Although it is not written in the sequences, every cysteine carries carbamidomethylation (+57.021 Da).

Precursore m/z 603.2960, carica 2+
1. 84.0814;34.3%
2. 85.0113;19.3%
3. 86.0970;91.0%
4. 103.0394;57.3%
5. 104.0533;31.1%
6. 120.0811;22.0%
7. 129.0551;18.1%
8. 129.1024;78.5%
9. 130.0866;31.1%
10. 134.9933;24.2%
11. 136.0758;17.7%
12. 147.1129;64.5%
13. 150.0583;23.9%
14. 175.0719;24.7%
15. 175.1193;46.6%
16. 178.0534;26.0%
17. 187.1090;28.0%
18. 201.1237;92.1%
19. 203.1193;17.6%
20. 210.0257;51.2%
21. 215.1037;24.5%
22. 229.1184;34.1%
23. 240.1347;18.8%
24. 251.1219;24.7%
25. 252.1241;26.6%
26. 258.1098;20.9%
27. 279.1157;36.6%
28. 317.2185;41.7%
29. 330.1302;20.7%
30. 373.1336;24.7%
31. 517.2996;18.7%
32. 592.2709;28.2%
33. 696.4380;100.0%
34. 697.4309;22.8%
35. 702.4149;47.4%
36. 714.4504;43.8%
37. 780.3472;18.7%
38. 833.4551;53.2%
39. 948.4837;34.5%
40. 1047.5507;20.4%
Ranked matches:
#1 (carb)-DVDMGKLQEK - moderate
Identified fragments:
  84.0814 imm K-NH3
  86.0970 imm L/I
  104.0533 imm M
  129.1024 y(1)-H2O
  130.0866 y(1)-NH3
  147.1129 y(1)
  258.1098 b(2)
  373.1336 b(3)
  517.2996 y(4)
  702.4149 y(6)
  833.4551 y(7)
  948.4837 y(8)
  1047.5507 y(9)

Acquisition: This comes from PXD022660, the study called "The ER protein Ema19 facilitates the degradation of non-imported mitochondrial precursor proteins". Species in the dataset: Chlamydomonas reinhardtii and Saccharomyces cerevisiae. Recorded for this sample: material: cell lysate; medium: full medium with 2% glucose; extract: GFP-Trap co-immunoprecipitation, on-bead tryptic digest. Peptides were produced with trypsin as the protease. Analysis was carried out on Q Exactive HF. Processing: isotope clusters collapsed and converted to charge 1; other peaks left as measured.